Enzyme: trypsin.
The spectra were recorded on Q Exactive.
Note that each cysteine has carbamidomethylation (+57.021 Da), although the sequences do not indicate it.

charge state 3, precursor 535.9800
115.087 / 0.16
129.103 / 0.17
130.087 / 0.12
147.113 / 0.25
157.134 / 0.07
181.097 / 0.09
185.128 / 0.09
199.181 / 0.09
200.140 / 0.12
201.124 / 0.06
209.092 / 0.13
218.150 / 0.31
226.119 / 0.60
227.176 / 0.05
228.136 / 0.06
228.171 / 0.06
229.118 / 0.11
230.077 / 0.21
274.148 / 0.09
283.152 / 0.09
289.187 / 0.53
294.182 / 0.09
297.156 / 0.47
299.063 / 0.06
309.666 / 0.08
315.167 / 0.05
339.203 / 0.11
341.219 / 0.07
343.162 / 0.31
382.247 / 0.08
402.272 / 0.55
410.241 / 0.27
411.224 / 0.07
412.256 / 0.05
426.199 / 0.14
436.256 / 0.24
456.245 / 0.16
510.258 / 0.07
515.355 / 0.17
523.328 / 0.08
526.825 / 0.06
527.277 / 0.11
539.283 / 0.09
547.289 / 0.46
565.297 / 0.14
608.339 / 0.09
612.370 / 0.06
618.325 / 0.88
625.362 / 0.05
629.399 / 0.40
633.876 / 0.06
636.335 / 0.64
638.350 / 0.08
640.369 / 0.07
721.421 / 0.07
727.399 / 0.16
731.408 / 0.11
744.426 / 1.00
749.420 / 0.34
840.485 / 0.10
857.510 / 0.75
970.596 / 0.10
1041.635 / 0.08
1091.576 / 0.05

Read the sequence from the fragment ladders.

Charge 3+ and m/z 535.9800 put the neutral mass of the precursor at 1604.918 Da.

We read the y series from the C-terminus, starting from water plus a proton (19.018):
y1 147.113: +128.095 = K
y2 218.150: +71.037 = A
y3 289.187: +71.037 = A
y4 402.272: +113.085 = L/I
y5 515.355: +113.083 = L/I
y6 629.399: +114.044 = N
y7 744.426: +115.027 = D
y8 857.510: +113.084 = L/I
y9 970.596: +113.086 = L/I
y10 1041.635: +71.039 = A
Mass difference, last y ion to MH+: 564.29 = a gap (residues unknown)

From a start of one proton (1.007), the b ions read from the N-terminal end:
b 565.297: +564.290 = a gap (residues unknown)
b 636.335: +71.038 = A
b 749.420: +113.085 = L/I
b 1091.576: +342.156 = a gap (residues unknown)

The steps fix [564.290 Da]ALLDNLLAAK, where a mass stands for residues that they leave open. Leu and Ile weigh the same, so both are written L.

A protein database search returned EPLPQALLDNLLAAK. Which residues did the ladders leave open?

EPLPQ weighs 564.291, for the gap of 564.290.
Whole peptide: calculated 1604.914 Da, measured 1604.918.

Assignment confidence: confident, 99%
Peaks accounted for: y1+ = 147.11; y2+ = 218.15; y3+ = 289.19; y4+ = 402.27; y5+ = 515.36; y6+ = 629.40; y7+ = 744.43; y8+ = 857.51; y9+ = 970.60; y10+ = 1041.64; y12++ = 633.88; b5+ = 565.30; b6+ = 636.34; b7+ = 749.42; b10+ = 1091.58; y1-H2O+ = 129.10; y1-NH3+ = 130.09; y2-H2O+ = 200.14; y2-NH3+ = 201.12; y6-NH3+ = 612.37; y7-NH3+ = 727.40; y8-NH3+ = 840.49; y12-NH3++ = 625.36; b2-H2O+ = 209.09; b5-H2O+ = 547.29; b6-H2O+ = 618.33; b7-H2O+ = 731.41; a6+ = 608.34; a7+ = 721.42; int. AL-CO = 157.13; int. AL = 185.13; int. LL-CO = 199.18; int. PQ = 226.12; int. LL = 227.18; int. NL = 228.14; int. LD = 229.12; int. DN = 230.08; int. PQA = 297.16; int. LPQ = 339.20; int. NLL = 341.22; int. LDN = 343.16; int. LPQA = 410.24; int. NLLA = 412.26; int. PLPQ = 436.26; int. LLDN = 456.25; int. PQALL = 523.33; int. PQALLD = 638.35